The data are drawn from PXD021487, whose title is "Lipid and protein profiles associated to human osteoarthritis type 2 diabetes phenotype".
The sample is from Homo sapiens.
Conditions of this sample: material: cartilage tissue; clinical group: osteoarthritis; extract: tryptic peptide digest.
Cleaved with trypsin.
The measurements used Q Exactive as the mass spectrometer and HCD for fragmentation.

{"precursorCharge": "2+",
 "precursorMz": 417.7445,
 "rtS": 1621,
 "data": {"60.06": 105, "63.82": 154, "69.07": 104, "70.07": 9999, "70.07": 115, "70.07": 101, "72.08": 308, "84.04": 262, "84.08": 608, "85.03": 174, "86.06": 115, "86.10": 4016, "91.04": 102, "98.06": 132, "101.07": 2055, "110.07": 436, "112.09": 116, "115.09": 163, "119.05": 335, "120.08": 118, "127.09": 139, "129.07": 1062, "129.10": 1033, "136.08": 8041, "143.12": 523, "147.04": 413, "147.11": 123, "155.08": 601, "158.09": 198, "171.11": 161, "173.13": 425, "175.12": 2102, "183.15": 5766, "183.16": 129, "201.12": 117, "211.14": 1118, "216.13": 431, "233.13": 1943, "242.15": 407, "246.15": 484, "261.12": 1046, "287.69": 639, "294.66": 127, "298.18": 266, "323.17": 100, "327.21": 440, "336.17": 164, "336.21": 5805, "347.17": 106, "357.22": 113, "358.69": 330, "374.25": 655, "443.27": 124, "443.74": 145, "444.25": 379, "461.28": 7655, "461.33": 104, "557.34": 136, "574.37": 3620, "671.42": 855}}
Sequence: YPISKAR
Probability: 99%
Chemical formula: C38H63N11O10
Mass error: -1.8 ppm
Intensity explained: 85%
Protein match: Aggrecan core protein (ACAN, P16112)
Neutral mass: 833.474 Da
Order taken from the database: none
What each peak is: imm P = 70.07; imm Y = 136.08; y4 = 461.28; y6(2+) = 336.21; int PI-CO = 183.15; imm L/I = 86.10; y5 = 574.37; y1 = 175.12; a2 = 233.13; int PI = 211.14; b2 = 261.12; y6 = 671.42; y3 = 374.25; y5(2+) = 287.69; imm K-NH3 = 84.08; y2 = 246.15; y6-H2O(2+) = 327.21; int SK = 216.13; int IS-CO = 173.13; y4-NH3 = 444.25; int PIS = 298.18; y1-NH3 = 158.09; y5-NH3 = 557.34; y4-H2O = 443.27; int IS = 201.12; imm R-NH3 = 112.09; y3-NH3 = 357.22